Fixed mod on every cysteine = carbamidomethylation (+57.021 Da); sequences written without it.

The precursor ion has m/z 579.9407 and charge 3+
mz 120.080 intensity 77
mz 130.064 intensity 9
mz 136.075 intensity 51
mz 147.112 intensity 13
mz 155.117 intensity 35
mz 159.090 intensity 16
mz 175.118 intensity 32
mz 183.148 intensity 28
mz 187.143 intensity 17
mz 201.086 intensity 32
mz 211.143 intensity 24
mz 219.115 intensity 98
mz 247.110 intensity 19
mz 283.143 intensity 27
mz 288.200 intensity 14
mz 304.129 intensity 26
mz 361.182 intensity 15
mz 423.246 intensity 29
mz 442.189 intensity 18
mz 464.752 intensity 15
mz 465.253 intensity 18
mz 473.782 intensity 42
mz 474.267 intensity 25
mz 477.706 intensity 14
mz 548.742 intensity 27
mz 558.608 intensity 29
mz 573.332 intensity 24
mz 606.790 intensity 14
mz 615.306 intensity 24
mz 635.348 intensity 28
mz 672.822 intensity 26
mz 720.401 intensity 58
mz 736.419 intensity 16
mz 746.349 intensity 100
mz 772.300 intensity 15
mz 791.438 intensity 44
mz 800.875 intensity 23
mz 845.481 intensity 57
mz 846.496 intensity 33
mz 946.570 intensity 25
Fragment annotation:
* 175.118 = y1
* 361.182 = y3
* 474.267 = y4
* 573.332 = y5
* 720.401 = y6
* 791.438 = y7
* 464.752 = y8^2
* 615.306 = y10^2
* 672.822 = y11^2
* 746.349 = y12^2
* 247.110 = b2
* 606.790 = y10-NH3^2
* 219.115 = a2
* 558.608 = parent-CH4SO^3
* 120.080 = imm. F
* 159.090 = imm. W
Rank 1: M[+15.9949]VFDWDHAFVLGER [99%]
Modified residues: oxidation on M1 | Monoisotopic mass: 1736.7981 Da | Precursor mass error: +1.3 ppm | Share of listed intensity explained: 50% | Order not fixed by the main ion series: M1-V2, W5-D6, G12-E13

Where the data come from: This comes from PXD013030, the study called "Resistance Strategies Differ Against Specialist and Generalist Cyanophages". Conditions of this sample: organism: Synechococcus; treatment: cyanophage infection. The protein sample was treated with trypsin for digestion. Instrument and fragmentation method: Q Exactive, HCD.